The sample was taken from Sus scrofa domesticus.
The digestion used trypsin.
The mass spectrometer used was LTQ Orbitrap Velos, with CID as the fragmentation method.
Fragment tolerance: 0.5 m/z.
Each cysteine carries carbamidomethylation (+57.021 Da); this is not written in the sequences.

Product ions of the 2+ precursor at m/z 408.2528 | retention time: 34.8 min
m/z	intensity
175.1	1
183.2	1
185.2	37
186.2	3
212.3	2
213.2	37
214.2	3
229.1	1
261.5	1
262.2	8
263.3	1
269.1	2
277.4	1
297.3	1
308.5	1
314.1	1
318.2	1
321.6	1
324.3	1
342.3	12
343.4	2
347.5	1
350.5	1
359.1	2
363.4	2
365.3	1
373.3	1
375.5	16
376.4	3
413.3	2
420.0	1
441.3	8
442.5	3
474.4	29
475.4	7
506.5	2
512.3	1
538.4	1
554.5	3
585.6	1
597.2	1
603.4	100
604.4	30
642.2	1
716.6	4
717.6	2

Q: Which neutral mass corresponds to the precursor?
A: From (m/z − 1.00728) × 2 we get 814.491 Da.

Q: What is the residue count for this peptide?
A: 7 residues long.

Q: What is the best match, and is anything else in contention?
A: VLEVISR
Posterior probability: 0.99

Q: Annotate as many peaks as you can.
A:
y2: 262.2
y3: 375.5
y4: 474.4
y5: 603.4
y6: 716.6
b2: 213.2
b3: 342.3
b4: 441.3
b5: 554.5
a2: 185.2
y3 13C: 376.4
b4 13C: 442.5
y4 13C: 475.4
y5 13C: 604.4
y6 13C: 717.6

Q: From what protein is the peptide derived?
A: Epididymal protein 3B (E3, Q8MI70), residues 140 to 146.

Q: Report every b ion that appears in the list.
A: b2, b3, b4 and b5.

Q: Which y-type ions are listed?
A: y2, y3, y4, y5 and y6.

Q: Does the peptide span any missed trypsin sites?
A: None were missed.